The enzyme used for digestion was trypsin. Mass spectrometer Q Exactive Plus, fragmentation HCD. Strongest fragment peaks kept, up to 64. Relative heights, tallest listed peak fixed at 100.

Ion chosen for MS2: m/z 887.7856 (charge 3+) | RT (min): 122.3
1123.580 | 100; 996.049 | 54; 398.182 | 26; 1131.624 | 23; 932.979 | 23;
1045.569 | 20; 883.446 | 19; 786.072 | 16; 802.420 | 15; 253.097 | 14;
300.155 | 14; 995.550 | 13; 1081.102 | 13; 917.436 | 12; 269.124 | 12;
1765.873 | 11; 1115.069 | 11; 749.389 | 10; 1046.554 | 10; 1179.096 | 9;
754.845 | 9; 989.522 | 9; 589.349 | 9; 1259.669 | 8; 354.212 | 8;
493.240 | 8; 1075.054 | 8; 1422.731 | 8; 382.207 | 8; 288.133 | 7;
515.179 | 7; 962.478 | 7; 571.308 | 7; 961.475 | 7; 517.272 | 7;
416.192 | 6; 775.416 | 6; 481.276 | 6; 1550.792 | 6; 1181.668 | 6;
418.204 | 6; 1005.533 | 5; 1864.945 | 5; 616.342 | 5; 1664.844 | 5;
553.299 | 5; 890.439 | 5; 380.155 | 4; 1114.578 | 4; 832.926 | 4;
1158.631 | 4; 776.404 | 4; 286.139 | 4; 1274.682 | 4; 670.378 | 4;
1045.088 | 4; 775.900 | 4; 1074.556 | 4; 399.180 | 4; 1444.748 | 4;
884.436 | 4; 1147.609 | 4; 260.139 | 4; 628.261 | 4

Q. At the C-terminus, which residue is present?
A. Arginine (R).

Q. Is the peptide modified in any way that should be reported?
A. Nope.

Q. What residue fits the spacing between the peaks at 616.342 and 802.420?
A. A gap of 186.078 fits tryptophan (W), residue mass 186.079.

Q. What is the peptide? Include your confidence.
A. {"WTQPGNIVTNGAYTLKDWVVNER": "99%"}

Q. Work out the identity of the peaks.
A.
418.204,y3
517.272,y4
616.342,y5
802.420,y6
1158.631,y9
1259.669,y10
1422.731,y11
1550.792,y13
775.900,y13^2
1664.844,y14
832.926,y14^2
1765.873,y15
883.446,y15^2
1864.945,y16
932.979,y16^2
989.522,y17^2
1075.054,y19^2
1123.580,y20^2
749.389,y20^3
288.133,b2
416.192,b3
571.308,y9-NH3^2
1114.578,y20-H2O^2
1115.069,y20-NH3^2
1179.096,y21-NH3^2
398.182,b3-H2O
260.139,a2
269.124,internal PGN
382.207,internal PGNI
481.276,internal PGNIV
776.404,y13^2 M+1
Looks chimeric with: LGEVTAVPGRPIPVAQLADADALMVR, 3+, precursor 887.16. Ions: b3 300.155, y5 589.349, b7 670.378, y7 775.416, y8 890.439, y9 961.475, y10 1074.556